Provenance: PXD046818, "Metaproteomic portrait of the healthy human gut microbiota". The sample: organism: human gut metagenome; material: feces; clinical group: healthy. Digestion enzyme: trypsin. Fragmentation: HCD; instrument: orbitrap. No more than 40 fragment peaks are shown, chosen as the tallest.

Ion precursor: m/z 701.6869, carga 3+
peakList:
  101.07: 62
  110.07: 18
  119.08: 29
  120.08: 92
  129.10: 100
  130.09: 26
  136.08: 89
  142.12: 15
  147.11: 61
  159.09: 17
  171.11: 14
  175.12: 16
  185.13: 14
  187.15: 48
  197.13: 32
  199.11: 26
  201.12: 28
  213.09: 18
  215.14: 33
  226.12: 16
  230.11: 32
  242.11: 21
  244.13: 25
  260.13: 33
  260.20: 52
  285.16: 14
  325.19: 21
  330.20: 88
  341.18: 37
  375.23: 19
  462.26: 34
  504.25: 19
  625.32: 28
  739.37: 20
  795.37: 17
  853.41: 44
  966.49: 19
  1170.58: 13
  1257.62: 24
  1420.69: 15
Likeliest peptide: ITQPDKYSGFLNNYSDLK
Chance of being right: 99%
Chemical formula: C95H143N23O31 | Calculated mass: 2102.0320 Da | Mass error: +3.2 ppm | Cleavages seen: 12 of 17 | Observed mass: 2102.039 Da
Fragment assignments: y_1 at 147.11 | y_2 at 260.20 | y_3 at 375.23 | y_4 at 462.26 | y_5 at 625.32 | y_6 at 739.37 | y_7 at 853.41 | y_8 at 966.49 | y_10 at 1170.58 | y_11 at 1257.62 | y_12 at 1420.69 | b_2 at 215.14 | y_1-18 at 129.10 | y_1-17 at 130.09 | b_2-18 at 197.13 | b_3-18 at 325.19 | a_2 at 187.15 | internal PD at 213.09 | internal QP at 226.12 | internal TQ at 230.11 | internal DK at 244.13 | internal PDK at 341.18 | internal PDKY at 504.25 | immonium Q at 101.07 | immonium F at 120.08 | immonium Y at 136.08